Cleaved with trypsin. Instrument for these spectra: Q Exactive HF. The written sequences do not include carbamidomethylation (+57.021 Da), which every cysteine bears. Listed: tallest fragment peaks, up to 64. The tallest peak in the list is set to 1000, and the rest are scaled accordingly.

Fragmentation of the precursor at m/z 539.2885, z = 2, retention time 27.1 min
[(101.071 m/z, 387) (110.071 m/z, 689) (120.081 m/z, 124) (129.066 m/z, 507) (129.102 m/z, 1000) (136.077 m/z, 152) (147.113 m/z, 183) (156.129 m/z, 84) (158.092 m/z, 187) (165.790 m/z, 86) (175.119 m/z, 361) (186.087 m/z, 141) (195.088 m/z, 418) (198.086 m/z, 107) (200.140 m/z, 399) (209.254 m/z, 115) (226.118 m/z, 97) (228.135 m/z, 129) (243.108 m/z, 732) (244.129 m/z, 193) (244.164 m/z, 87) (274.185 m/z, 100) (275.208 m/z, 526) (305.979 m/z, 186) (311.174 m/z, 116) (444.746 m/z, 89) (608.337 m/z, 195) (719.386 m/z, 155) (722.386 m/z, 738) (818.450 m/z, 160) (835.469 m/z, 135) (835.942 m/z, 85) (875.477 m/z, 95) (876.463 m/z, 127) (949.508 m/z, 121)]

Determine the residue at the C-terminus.
Lysine, K.

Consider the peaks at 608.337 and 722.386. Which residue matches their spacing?
The distance between the peaks is 114.049, which fits the residue mass of asparagine (N), 114.043.

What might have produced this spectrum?
#1 GANINAFDKK - confident, 99%

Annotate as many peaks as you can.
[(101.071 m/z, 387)[a(2)] (110.071 m/z, 689)[none] (120.081 m/z, 124)[Imm-F] (129.066 m/z, 507)[b(2)] (129.102 m/z, 1000)[y(1)-H2O] (136.077 m/z, 152)[none] (147.113 m/z, 183)[y(1)] (156.129 m/z, 84)[none] (158.092 m/z, 187)[int. AN-CO] (165.790 m/z, 86)[none] (175.119 m/z, 361)[none] (186.087 m/z, 141)[int. AN] (195.088 m/z, 418)[none] (198.086 m/z, 107)[none] (200.140 m/z, 399)[int. NI-CO] (209.254 m/z, 115)[none] (226.118 m/z, 97)[none] (228.135 m/z, 129)[int. NI] (243.108 m/z, 732)[b(3)] (244.129 m/z, 193)[int. DK] (244.164 m/z, 87)[none] (274.185 m/z, 100)[none] (275.208 m/z, 526)[y(2)] (305.979 m/z, 186)[none] (311.174 m/z, 116)[none] (444.746 m/z, 89)[none] (608.337 m/z, 195)[y(5)] (719.386 m/z, 155)[none] (722.386 m/z, 738)[y(6)] (818.450 m/z, 160)[y(7)-NH3] (835.469 m/z, 135)[y(7)] (835.942 m/z, 85)[none] (875.477 m/z, 95)[none] (876.463 m/z, 127)[none] (949.508 m/z, 121)[y(8)]]

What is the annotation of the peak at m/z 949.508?
m/z 949.508 represents y(8), namely the last 8 residues (NINAFDKK), charge 1+.

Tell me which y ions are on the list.
y1, y2, y5, y6, y7 and y8.

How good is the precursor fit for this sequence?
Since the calculated m/z is 539.2880, the error works out to +0.9 ppm.